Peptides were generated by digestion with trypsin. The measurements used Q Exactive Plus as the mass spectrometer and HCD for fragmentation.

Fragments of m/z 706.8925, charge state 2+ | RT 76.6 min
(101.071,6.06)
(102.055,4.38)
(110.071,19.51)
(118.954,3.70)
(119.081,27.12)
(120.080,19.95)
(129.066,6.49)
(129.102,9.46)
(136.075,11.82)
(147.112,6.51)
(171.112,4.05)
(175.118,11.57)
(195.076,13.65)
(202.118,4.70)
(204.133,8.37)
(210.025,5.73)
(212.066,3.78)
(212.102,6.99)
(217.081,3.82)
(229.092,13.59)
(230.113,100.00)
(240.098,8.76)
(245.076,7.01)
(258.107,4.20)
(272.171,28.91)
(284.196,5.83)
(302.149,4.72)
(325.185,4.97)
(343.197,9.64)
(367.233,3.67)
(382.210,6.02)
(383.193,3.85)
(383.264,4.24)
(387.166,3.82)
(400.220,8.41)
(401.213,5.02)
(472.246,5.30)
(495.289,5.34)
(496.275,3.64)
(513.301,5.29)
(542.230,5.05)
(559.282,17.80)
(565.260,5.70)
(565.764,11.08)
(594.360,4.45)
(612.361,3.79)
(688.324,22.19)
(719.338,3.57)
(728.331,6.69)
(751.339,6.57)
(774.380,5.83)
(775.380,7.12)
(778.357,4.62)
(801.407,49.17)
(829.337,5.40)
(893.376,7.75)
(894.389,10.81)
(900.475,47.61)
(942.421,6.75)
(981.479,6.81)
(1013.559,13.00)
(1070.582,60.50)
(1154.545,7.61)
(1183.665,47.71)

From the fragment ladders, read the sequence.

The precursor ion (m/z 706.8925, charge 2+) has a neutral mass of 1411.770 Da.

From the C-terminus, the y series, with water plus one proton (19.018) as its origin:
y1 175.118: +156.100 = R
y2 272.171: +97.053 = P
y3 401.213: +129.042 = E
y4 472.246: +71.033 = A
y5 559.282: +87.036 = S
y6 688.324: +129.042 = E
y7 801.407: +113.083 = L/I
y8 900.475: +99.068 = V
y9 1013.559: +113.084 = L/I
y10 1070.582: +57.023 = G
y11 1183.665: +113.083 = L/I
Remainder from the last y ion to MH+: 229.11 = a gap consistent with Q + T

Starting from a proton (1.007), the b series reads from the N-terminus:
b2 230.113: +229.106 = a gap consistent with Q + T
b3 343.197: +113.084 = L/I
b4 400.220: +57.023 = G
b5 513.301: +113.081 = L/I

Combined: [gap 229.106]LGLVLESAEPR. These steps give only the mass of each gap. L is written for L/I.

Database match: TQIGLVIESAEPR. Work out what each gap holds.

- TQ: calculated 229.106, observed 229.106
Peptide mass: 1411.767 Da (calculated).

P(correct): 0.99
Peak assignments: 175.12 [y1]; 272.17 [y2]; 401.21 [y3]; 472.25 [y4]; 559.28 [y5]; 688.32 [y6]; 801.41 [y7]; 900.48 [y8]; 1013.56 [y9]; 1070.58 [y10]; 1183.67 [y11]; 230.11 [b2]; 343.20 [b3]; 400.22 [b4]; 513.30 [b5]; 212.10 [b2-H2O]; 325.19 [b3-H2O]; 382.21 [b4-H2O]; 383.19 [b4-NH3]; 495.29 [b5-H2O]; 496.28 [b5-NH3]; 594.36 [b6-H2O]; 202.12 [a2]; 171.11 [internal IG]; 217.08 [internal ES]; 284.20 [internal IGL]; 383.26 [internal IGLV]; 101.07 [imm(Q)]; 102.06 [imm(E)]